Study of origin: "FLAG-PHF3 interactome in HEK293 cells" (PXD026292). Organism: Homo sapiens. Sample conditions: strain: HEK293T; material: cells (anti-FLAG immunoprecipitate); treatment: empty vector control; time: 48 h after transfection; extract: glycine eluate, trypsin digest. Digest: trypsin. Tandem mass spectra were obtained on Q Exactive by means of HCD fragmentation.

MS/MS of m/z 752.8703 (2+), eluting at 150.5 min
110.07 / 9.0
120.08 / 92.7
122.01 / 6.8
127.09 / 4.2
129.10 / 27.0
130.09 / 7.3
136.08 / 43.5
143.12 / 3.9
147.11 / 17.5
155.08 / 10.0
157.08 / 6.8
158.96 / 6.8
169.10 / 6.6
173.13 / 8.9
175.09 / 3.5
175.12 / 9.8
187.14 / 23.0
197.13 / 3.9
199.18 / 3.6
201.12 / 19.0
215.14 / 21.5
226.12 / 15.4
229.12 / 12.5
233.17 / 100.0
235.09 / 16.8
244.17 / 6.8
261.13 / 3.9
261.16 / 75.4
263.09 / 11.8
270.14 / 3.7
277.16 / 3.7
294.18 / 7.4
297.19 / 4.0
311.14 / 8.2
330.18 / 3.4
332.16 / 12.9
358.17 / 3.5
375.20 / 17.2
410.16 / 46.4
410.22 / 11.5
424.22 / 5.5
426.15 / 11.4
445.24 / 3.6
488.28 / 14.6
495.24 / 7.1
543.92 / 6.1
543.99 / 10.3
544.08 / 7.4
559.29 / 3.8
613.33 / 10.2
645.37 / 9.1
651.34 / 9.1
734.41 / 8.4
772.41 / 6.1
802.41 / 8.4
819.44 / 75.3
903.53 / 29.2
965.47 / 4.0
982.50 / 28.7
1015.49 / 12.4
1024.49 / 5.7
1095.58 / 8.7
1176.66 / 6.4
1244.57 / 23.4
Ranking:
1. FIC(+45.99)IYPAYLNNK - 99%
Modified residues: methylthio (MMTS) blocking on C3 | Chemical formula: C71H105N15O17S2 | Calculated monoisotopic mass: 1503.7254 Da | Matched intensity: 67% | Bonds covered: 9 of 11 | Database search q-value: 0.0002 | From protein: Signal recognition particle 19 kDa protein (SRP19, P09132) | Residues: 15-26 | Precursor neutral mass: 1503.726 Da | Stretches of unproven order: F1-I2, P6-A7
Peak labels: 233.17 is a2 | 120.08 is F immonium | 261.16 is b2 | 819.44 is y7 | 410.16 is b3 | 136.08 is Y immonium | 982.50 is y8 | 129.10 is y1-H2O | 1244.57 is b10 | 147.11 is y1 | 375.20 is y3 | 235.09 is IC(+45.99)-CO internal | 488.28 is y4 | 332.16 is YPA internal | 263.09 is IC(+45.99) internal | 410.22 is y7^2 | 426.15 is C(+45.99)IY internal | 651.34 is y5 | 1095.58 is y9 | 802.41 is y7-NH3 | 130.09 is y1-NH3 | 169.10 is PA internal | 965.47 is y8-NH3 | 559.29 is PAYLN internal | 277.16 is IY internal | 445.24 is IYPA internal | 358.17 is y3-NH3